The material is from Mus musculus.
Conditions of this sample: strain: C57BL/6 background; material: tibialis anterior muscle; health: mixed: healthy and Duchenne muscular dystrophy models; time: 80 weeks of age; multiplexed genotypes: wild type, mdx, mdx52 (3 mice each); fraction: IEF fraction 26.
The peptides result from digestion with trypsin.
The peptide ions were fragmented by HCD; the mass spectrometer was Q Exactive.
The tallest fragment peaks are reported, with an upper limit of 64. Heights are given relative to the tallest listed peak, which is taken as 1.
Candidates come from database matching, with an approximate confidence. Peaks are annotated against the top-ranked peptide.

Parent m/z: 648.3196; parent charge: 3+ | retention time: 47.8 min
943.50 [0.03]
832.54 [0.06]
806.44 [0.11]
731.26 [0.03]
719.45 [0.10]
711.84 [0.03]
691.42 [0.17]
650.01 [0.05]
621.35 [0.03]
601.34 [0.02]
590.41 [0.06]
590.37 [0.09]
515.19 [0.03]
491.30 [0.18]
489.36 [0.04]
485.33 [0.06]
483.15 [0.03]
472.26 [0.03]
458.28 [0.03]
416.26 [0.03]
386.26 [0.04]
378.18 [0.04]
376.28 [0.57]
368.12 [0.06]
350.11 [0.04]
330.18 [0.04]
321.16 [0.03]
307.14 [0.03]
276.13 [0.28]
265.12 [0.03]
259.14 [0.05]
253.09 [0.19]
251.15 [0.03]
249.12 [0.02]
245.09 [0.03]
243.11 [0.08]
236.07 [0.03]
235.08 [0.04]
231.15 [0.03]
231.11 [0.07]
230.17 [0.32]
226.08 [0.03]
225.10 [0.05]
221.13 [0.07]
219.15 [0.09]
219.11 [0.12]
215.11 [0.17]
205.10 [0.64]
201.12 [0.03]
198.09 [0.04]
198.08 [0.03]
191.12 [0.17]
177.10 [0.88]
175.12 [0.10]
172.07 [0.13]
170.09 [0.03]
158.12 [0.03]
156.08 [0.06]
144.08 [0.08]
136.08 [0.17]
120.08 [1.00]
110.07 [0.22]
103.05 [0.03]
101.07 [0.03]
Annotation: {"y1 +K(tmt)": 376.28, "y2 +D": 491.30, "y3 +V": 590.37, "y4 +T": 691.42, "y5 +D": 806.44, "y6 +H": 943.50, "y6^2": 472.26, "b2 +GF": 205.10, "b3 +A": 276.13, "a2": 177.10, "internal FA-28": 191.12, "internal VT": 201.12, "internal FA": 219.11, "internal TF-28": 221.13, "internal DH-28": 225.10, "internal TF-18": 231.11, "internal TF": 249.12, "internal DH": 253.09, "internal DDH": 368.12, "internal DDHD": 483.15, "internal FDDH": 515.19, "imm H": 110.07, "imm F": 120.08, "tag ion": 230.17}
Candidates:
* GFAFVTFDDHDTVDK(tmt) 0.99
Calculated mass: 1941.9311 Da | Mass error: +3.0 ppm | Backbone bonds with an ion: 8 of 14 | Order not fixed by the main ion series: G1-F2, F4-D9